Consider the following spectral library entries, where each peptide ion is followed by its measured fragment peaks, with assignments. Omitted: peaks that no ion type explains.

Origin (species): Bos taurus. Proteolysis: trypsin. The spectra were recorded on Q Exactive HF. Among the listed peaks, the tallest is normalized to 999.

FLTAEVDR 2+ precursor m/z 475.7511
```text
72.081 = 132 [imm V]
74.060 = 45 [imm T]
84.045 = 50 [imm E-H2O]
86.097 = 765 [imm L/I]
102.055 = 36 [imm E]
120.081 = 999 [imm F]
145.098 = 60 [int TA-CO]
155.081 = 37 [int TA-H2O]
158.093 = 18 [y1-NH3]
173.092 = 107 [int TA]
175.119 = 262 [y1]
187.144 = 30 [int LT-CO]
201.087 = 32 [int AE]
201.124 = 55 [int EV-CO]
215.139 = 45 [int LT]
229.119 = 53 [int EV]
233.165 = 895 [a2]
261.160 = 232 [b2]
273.120 = 21 [y2-NH3]
290.145 = 53 [y2]
302.134 = 27 [int TAE]
336.669 = 41 [y6-H2O^2]
344.197 = 32 [b3-H2O]
362.207 = 39 [b3]
389.215 = 109 [y3]
393.212 = 78 [y7-H2O^2]
466.744 = 75 [prec-H2O^2]
518.256 = 169 [y4]
589.293 = 244 [y5]
672.330 = 30 [y6-H2O]
690.341 = 775 [y6]
785.414 = 25 [y7-H2O]
803.426 = 58 [y7]
```
Certainty: 99%

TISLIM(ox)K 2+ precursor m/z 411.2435
```text
74.061 = 71 [a1]
84.081 = 40 [imm K-NH3]
86.097 = 256 [imm L/I]
129.102 = 68 [y1-H2O]
130.086 = 23 [y1-NH3]
147.113 = 40 [y1]
173.128 = 36 [int IS-CO]
187.144 = 999 [a2]
201.123 = 43 [int IS]
215.139 = 129 [b2]
230.150 = 42 [y2-CH4SO]
261.126 = 17 [int IM(ox)]
276.137 = 18 [y2-H2O]
294.148 = 134 [y2]
302.171 = 11 [b3]
314.208 = 34 [int ISL]
343.233 = 33 [y3-CH4SO]
397.244 = 11 [b4-H2O]
407.231 = 77 [y3]
456.319 = 11 [y4-CH4SO]
461.244 = 20 [int SLIM(ox)]
520.314 = 16 [y4]
543.349 = 168 [y5-CH4SO]
607.347 = 195 [y5]
```
Certainty: 99%

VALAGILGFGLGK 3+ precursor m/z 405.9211
```text
84.081 = 33 [imm K-NH3]
86.097 = 999 [imm L/I]
120.081 = 185 [imm F]
129.103 = 64 [y1-H2O]
143.118 = 99 [a2]
147.114 = 47 [y1]
171.113 = 96 [b2]
177.102 = 69 [int GF-CO]
205.096 = 36 [int GF]
228.135 = 43 [int GLG]
242.150 = 89 [int LAG]
262.119 = 87 [int GFG]
284.198 = 38 [b3]
313.187 = 85 [int ALAG]
317.219 = 66 [y3]
327.239 = 41 [a4]
341.219 = 39 [int GILG]
355.233 = 35 [b4]
374.241 = 210 [y4]
384.261 = 94 [a5]
412.255 = 134 [b5]
521.308 = 82 [y5]
578.331 = 398 [y6]
691.413 = 73 [y7]
```
Certainty: 99%

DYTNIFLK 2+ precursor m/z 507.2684
```text
74.061 = 35 [imm T]
84.081 = 67 [imm K-NH3]
86.097 = 298 [imm L/I]
87.056 = 16 [imm N]
88.040 = 87 [a1]
120.081 = 171 [imm F]
129.102 = 102 [y1-H2O]
130.086 = 90 [y1-NH3]
136.076 = 247 [imm Y]
147.113 = 188 [y1]
200.137 = 11 [int NI-CO]
216.098 = 87 [int TN]
228.135 = 36 [int NI]
233.164 = 45 [int IF-CO]
242.185 = 16 [y2-H2O]
251.102 = 999 [a2]
260.196 = 92 [y2]
261.087 = 11 [b2-H2O]
261.158 = 40 [int IF]
279.097 = 103 [b2]
311.172 = 11 [int TNI-H2O]
329.182 = 110 [int TNI]
362.133 = 20 [b3-H2O]
375.201 = 50 [int NIF]
380.146 = 15 [b3]
407.265 = 135 [y3]
440.747 = 18 [y7-H2O^2]
476.179 = 17 [b4-H2O]
476.246 = 52 [int TNIF]
520.348 = 57 [y4]
617.367 = 14 [y5-NH3]
634.390 = 74 [y5]
735.438 = 259 [y6]
```
Certainty: 99%